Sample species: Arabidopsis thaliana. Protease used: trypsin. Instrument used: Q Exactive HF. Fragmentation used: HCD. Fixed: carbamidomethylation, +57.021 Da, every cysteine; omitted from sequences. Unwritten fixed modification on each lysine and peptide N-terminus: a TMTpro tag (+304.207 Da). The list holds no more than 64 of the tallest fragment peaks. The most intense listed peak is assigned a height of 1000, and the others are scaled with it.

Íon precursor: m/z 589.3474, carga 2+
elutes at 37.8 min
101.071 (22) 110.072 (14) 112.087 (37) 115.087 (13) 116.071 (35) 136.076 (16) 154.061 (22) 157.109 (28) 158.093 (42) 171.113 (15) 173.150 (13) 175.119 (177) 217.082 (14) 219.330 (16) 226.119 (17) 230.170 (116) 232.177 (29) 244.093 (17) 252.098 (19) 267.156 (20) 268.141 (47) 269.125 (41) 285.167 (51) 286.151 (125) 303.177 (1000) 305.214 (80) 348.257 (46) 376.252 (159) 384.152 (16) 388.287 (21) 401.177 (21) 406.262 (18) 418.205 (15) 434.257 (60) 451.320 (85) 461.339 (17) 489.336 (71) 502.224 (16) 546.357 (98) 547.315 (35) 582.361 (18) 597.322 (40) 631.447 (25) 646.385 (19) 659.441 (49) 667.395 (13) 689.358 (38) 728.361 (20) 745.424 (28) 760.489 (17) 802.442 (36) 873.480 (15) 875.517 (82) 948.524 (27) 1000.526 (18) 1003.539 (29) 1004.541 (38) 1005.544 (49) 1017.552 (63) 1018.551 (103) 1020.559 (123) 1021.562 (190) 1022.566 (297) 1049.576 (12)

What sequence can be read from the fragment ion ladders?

With a charge of 2+, the precursor at m/z 589.3474 amounts to 1176.680 Da as a neutral molecule.

The y series is read from the C-terminus and starts from water plus a proton (19.018):
y1 175.119: +156.101 = R
y2 303.177: +128.058 = Q
y3 418.205: +115.028 = D
y? 689.358: +271.153 = a gap, left open
y? 802.442: +113.084 = L/I
Gap from the last y ion to MH+: 375.25 = A with the terminal +304.21

Starting from a proton (1.007), the b series reads from the N-terminus:
b1 376.252: +375.245 = A with the terminal +304.21
b2 489.336: +113.084 = L/I
b3 546.357: +57.021 = G
b4 659.441: +113.084 = L/I
b5 760.489: +101.048 = T
b6 875.517: +115.028 = D
From: last b ion; to: whole peptide (MH+ - H2O); difference: 284.16 = a gap, perhaps Q + R

The assignment is AIGLTDQR, and calculation gives its mass as 1176.679 Da. Telling L from I takes more than these masses.

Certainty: near certain, 99%
Identified fragments: 101.071 immonium Q, 112.087 immonium R-NH3, 157.109 y1-H2O+, 158.093 y1-NH3+, 171.113 IG internal, 175.119 y1+, 217.082 TD internal, 244.093 DQ internal, 285.167 y2-H2O+, 286.151 y2-NH3+, 303.177 y2+, 305.214 intact tag, 348.257 a1+, 376.252 b1+, 401.177 y3-NH3+, 418.205 y3+, 461.339 a2+, 489.336 b2+, 502.224 y4-NH3+, 546.357 b3+, 631.447 a4+, 659.441 b4+, 689.358 y6+, 760.489 b5+, 802.442 y7+, 875.517 b6+